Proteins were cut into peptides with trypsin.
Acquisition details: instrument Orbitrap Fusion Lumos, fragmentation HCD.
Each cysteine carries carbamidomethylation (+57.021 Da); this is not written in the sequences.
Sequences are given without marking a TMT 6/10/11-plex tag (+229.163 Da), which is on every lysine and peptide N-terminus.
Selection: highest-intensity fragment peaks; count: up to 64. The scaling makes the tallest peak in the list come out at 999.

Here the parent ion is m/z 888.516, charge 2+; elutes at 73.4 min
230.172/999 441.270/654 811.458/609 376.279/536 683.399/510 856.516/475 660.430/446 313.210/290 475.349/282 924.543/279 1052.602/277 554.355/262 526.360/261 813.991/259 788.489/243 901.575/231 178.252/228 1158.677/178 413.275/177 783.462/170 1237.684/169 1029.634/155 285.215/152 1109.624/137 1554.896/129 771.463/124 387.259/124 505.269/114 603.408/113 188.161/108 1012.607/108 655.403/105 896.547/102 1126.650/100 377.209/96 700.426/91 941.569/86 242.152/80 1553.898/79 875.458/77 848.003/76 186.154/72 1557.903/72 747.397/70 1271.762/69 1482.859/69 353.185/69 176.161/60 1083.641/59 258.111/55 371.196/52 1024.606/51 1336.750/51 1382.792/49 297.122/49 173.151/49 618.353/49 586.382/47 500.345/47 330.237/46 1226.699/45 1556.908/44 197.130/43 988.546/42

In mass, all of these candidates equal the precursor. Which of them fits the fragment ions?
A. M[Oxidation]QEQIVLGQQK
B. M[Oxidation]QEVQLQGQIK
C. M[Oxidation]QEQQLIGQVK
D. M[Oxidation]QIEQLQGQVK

Candidate D.

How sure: high
Ions assigned: 230.17 = tag ion | 353.19 = int(QIE-H2O) | 371.20 = int(QIE) | 376.28 = y(1) | 377.21 = b(1) | 441.27 = b(2)-CH4SO | 475.35 = y(2) | 505.27 = b(2) | 554.36 = b(3)-CH4SO | 586.38 = y(3)-NH3 | 603.41 = y(3) | 618.35 = b(3) | 660.43 = y(4) | 683.40 = b(4)-CH4SO | 747.40 = b(4) | 771.46 = y(5)-NH3 | 788.49 = y(5) | 811.46 = b(5)-CH4SO | 856.52 = parent-CH4SO^2 | 875.46 = b(5) | 901.58 = y(6) | 924.54 = b(6)-CH4SO | 988.55 = b(6) | 1012.61 = y(7)-NH3 | 1029.63 = y(7) | 1052.60 = b(7)-CH4SO | 1109.62 = b(8)-CH4SO | 1158.68 = y(8) | 1237.68 = b(9)-CH4SO | 1271.76 = y(9) | 1336.75 = b(10)-CH4SO | 1382.79 = y(10)-NH3